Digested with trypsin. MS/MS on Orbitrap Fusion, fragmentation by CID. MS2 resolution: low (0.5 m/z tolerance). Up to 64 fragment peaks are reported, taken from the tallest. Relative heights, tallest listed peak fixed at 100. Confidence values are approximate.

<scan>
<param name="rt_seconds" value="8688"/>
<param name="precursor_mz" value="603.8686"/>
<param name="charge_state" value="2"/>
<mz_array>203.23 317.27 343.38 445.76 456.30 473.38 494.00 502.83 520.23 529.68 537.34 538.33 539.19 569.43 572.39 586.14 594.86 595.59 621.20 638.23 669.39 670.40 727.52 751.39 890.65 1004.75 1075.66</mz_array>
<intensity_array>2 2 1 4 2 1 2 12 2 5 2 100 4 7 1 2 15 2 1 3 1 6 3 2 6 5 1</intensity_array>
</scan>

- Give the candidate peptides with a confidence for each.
  1) [TMT6plex]-IILTGYNAL (99%)

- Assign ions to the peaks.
  203.23 is y2, 317.27 is y3, 456.30 is b2, 569.43 is b3, 594.86 is precursor-H2O 2+, 638.23 is y6, 670.40 is b4, 727.52 is b5, 890.65 is b6, 1004.75 is b7, 1075.66 is b8

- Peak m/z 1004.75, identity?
  It is b7 at m/z 1004.75: the first 7 residues (IILTGYN), charge 1+.

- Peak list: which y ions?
  y2, y3 and y6.